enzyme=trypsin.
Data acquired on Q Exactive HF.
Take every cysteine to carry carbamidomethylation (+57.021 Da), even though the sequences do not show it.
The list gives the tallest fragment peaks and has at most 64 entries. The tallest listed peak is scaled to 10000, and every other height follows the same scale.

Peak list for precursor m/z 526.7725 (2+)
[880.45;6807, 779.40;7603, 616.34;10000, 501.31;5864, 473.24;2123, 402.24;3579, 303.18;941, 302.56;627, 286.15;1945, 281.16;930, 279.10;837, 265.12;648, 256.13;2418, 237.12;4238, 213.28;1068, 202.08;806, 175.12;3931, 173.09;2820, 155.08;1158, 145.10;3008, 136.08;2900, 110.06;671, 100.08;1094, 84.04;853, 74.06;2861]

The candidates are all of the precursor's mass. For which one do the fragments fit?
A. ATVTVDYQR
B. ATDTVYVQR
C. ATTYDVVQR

Choice C (ATTYDVVQR). Matched fragment ions of the b and y series: 4 for A, 5 for B and 8 for C.

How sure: 0.99
Peak assignments:
m/z 74.06: imm. T
m/z 84.04: imm. Q-NH3
m/z 136.08: imm. Y
m/z 145.10: a2
m/z 155.08: b2-H2O
m/z 173.09: b2
m/z 175.12: y1
m/z 237.12: internal TY-CO
m/z 256.13: b3-H2O
m/z 265.12: internal TY
m/z 279.10: internal YD
m/z 286.15: y2-NH3
m/z 303.18: y2
m/z 402.24: y3
m/z 501.31: y4
m/z 616.34: y5
m/z 779.40: y6
m/z 880.45: y7